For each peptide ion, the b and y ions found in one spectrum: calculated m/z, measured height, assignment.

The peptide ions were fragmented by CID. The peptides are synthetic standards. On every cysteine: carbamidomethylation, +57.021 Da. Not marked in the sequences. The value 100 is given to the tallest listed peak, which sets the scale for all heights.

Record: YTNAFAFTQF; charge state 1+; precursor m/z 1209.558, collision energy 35
BEGIN PEAKS
395.193 <2%> y3
450.198 <2%> b4
542.261 <3%> y4
597.267 <9%> b5
613.298 <12%> y5
668.304 <19%> b6
760.366 <10%> y6
815.372 <34%> b7
831.404 <3%> y7
916.420 <27%> b8
945.446 <9%> y8
1044.479 <100%> b9
1046.494 <1%> y9
END PEAKS

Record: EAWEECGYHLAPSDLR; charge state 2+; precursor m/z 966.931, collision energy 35
BEGIN PEAKS
288.203 <33%> y2
387.166 <1%> b3
403.230 <1%> y3
490.262 <2%> y4
516.209 <2%> b4
587.315 <100%> y5
645.251 <8%> b5
658.352 <84%> y6
709.330 <8%> y12++
771.436 <38%> y7
773.851 <10%> y13++
805.282 <2%> b6
862.304 <2%> b7
866.891 <21%> y14++
902.410 <11%> y15++
908.495 <49%> y8
1025.367 <10%> b8
1071.558 <8%> y9
1128.580 <19%> y10
1162.426 <31%> b9
1275.510 <61%> b10
1288.610 <20%> y11
1346.547 <95%> b11
1417.653 <9%> y12
1546.695 <3%> y13
1645.659 <64%> b14
1758.743 <4%> b15
END PEAKS

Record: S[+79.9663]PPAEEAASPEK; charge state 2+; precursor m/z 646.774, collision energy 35
BEGIN PEAKS
265.058 <7%> b2
276.155 <3%> y2
362.111 <3%> b3
373.208 <67%> y3
430.703 <1%> y8++
433.148 <5%> b4
460.240 <100%> y4
514.748 <57%> y10++
531.277 <24%> y5
562.191 <14%> b5
563.275 <24%> y11++
602.314 <30%> y6
691.233 <7%> b6
731.357 <29%> y7
762.271 <3%> b7
833.308 <5%> b8
860.400 <21%> y8
920.340 <14%> b9
931.437 <35%> y9
1017.392 <2%> b10
1028.490 <23%> y10
1146.435 <8%> b11
END PEAKS

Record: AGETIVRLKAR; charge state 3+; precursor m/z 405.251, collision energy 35
BEGIN PEAKS
129.066 <9%> b2
246.156 <3%> y2
258.108 <5%> b3
322.222 <9%> y5++
359.156 <5%> b4
364.208 <2%> b7++
371.756 <39%> y6++
428.298 <27%> y7++
472.240 <3%> b5
478.822 <97%> y8++
487.335 <4%> y4
520.317 <4%> b10++
543.343 <79%> y9++
571.854 <100%> y10++
END PEAKS

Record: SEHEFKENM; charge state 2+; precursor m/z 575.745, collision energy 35
BEGIN PEAKS
217.082 <1%> b2
264.101 <4%> y2
354.141 <8%> b3
393.144 <3%> y3
444.198 <2%> b7++
467.708 <100%> y7++
483.183 <14%> b4
501.220 <9%> b8++
521.239 <7%> y4
532.229 <2%> y8++
630.252 <10%> b5
668.307 <17%> y5
758.347 <3%> b6
797.350 <16%> y6
887.389 <4%> b7
934.409 <5%> y7
1001.432 <2%> b8
END PEAKS

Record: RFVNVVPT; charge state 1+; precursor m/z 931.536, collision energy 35
BEGIN PEAKS
304.177 <2%> b2
403.245 <8%> b3
415.255 <2%> y4
517.288 <24%> b4
529.298 <2%> y5
616.357 <39%> b5
628.366 <2%> y6
715.425 <100%> b6
812.478 <55%> b7
END PEAKS